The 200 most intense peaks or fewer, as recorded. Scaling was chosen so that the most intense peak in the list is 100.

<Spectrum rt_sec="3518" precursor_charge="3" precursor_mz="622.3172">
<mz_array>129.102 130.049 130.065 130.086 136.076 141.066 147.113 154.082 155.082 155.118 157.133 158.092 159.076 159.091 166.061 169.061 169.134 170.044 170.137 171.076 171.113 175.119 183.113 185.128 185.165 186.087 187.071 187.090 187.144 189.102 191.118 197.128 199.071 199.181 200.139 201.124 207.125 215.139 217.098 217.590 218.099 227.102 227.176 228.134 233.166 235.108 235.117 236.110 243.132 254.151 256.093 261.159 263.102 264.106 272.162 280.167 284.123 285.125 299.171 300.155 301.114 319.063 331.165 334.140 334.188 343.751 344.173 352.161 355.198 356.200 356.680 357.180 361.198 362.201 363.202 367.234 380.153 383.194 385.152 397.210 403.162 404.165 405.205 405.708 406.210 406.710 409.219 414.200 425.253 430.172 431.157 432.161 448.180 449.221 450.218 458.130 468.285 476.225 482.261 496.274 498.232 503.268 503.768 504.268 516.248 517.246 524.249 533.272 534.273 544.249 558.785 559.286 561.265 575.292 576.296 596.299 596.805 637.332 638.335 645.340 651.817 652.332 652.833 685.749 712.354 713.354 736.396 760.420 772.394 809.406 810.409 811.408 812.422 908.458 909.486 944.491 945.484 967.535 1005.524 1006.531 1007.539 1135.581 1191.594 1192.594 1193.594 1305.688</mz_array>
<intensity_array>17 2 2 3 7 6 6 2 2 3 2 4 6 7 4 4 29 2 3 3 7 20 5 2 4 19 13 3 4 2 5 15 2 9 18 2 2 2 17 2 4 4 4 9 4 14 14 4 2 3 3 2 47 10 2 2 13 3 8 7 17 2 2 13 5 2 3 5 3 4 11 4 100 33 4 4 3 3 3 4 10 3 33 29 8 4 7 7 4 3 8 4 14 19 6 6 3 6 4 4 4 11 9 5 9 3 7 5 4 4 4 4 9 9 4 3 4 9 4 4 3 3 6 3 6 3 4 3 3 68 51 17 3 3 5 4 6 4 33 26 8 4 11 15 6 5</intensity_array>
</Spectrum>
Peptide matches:
#1 FDANIIGEPVPHVDWR | 99%
PTMs: none
Theoretical neutral mass: 1863.9268 Da
Precursor mass error: +1.6 ppm
Bonds covered: 12 of 15
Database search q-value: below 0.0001
Precursor neutral mass: 1863.930 Da
Peak labels: 361.198: y2, 809.406: y6, 810.409: y6 isotope, 263.102: b2, 405.205: y6 2+, 362.201: y2 isotope, 1005.524: y8, 169.134: internal PV-CO, 405.708: y6 2+ isotope, 1006.531: y8 isotope, 175.119: y1, 186.087: internal AN, 200.139: internal NI-CO, 301.114: internal DAN, 811.408: y6 2nd isotope, 1192.594: y10 isotope, 197.128: internal PV, 235.117: internal PH, 448.180: b4, 235.108: a2, 187.071: internal DA, 334.140: b3, 284.123: internal GEP, 356.680: y5 2+, 503.268: y8 2+, 1191.594: y10, 264.106: b2 isotope, 228.134: internal NI, 561.265: b5, 503.768: y8 2+ isotope, 575.292: y4, 199.181: internal II-CO, 299.171: internal ANI, 406.210: y6 2+ 2nd isotope, 431.157: b4-NH3, 1007.539: y8 2nd isotope, 300.155: internal IGE, 171.113: internal IG, 159.091: W immonium, 414.200: internal DANI, 476.225: y3, 159.076: internal DA-CO, 1193.594: y10 2nd isotope, 652.833: y11 2+, 712.354: y5, 533.272: a5, 352.161: internal HVD, 334.188: internal VPH, 504.268: y8 2+ 2nd isotope, 236.110: a2 isotope, 1135.581: b11-H2O, 576.296: y4 isotope, 596.805: y10 2+ isotope, 227.102: internal EP, 158.092: y1-NH3, 363.202: y2 2nd isotope, 432.161: b4-NH3 isotope, 227.176: internal II, 559.286: y9-H2O 2+ isotope, 397.210: internal IGEP, 645.340: internal PVPHVD, 357.180: y5 2+ isotope, 406.710: y6 2+ 3rd isotope, 558.785: y9-H2O 2+, 713.354: y5 isotope, 596.299: y10 2+, 344.173: y2-NH3, 170.137: internal PV-CO isotope, 383.194: internal GEPV, 430.172: b4-H2O, 187.090: internal AN isotope, 285.125: internal GEP isotope, 207.125: internal PH-CO

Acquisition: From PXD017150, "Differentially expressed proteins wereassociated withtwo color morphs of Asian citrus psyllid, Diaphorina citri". Source organism: Diaphorina citri. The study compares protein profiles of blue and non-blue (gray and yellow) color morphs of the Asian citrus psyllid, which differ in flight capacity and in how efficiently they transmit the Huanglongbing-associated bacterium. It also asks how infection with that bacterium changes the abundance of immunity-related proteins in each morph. Whole psyllids cryoground, TCA/acetone precipitation, urea/TEAB resuspension, DTT reduction, MMTS alkylation, trypsin digestion, MCX SPE cleanup; LC-MS/MS on a Q Exactive. The sample was digested using trypsin. MS instrument: Q Exactive.